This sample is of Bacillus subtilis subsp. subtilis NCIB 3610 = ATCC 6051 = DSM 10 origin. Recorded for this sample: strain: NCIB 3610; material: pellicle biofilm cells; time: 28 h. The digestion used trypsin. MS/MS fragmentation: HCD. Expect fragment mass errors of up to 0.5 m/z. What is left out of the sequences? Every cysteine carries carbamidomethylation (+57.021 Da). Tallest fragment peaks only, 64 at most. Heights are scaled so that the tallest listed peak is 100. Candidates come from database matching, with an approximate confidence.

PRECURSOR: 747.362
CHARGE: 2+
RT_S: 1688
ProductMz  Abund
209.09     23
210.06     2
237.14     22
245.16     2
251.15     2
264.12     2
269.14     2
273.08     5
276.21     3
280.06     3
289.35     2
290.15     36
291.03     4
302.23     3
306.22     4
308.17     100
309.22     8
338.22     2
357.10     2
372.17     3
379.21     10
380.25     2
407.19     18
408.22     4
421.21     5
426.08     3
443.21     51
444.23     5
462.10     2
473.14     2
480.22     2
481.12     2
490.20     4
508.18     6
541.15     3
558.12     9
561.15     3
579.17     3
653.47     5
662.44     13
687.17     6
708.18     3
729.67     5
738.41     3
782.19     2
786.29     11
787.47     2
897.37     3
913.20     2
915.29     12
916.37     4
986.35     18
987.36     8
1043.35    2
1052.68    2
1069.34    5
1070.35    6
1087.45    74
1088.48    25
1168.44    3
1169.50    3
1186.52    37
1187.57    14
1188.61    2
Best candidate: GLHVTAEVEDHMR (very high)
Explained intensity: 80%
Cleavages seen: 10 of 12
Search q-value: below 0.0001
Protein match: Alanine--tRNA ligase (alaS, O34526)
Residues: 547-559
Organism: Bacillus subtilis
Ion assignments: b3 308.17; y9 1087.45; y3 443.21; y10 1186.52; b3-H2O or b6++ 290.15; y9 13C 1088.48; y8 986.35; b4 407.19; y10 13C 1187.57; y11++ 662.44; y7 915.29; y6 786.29; a4 379.21; y4 558.12; y8 13C 987.36; y5 687.17; y9-NH3 1070.35; b5 508.18; y9-H2O 1069.34; y3 13C 444.23; y7 13C 916.37; y2 306.22; b5-H2O 490.20; b4 13C 408.22; prec-H2O++ 738.41; y10-H2O 1168.44; b6-H2O 561.15; y7-H2O 897.37; b6 579.17; a3 280.06; y3-NH3 426.08; b7 708.18; y4-NH3 541.15; a5 480.22; y6 13C 787.47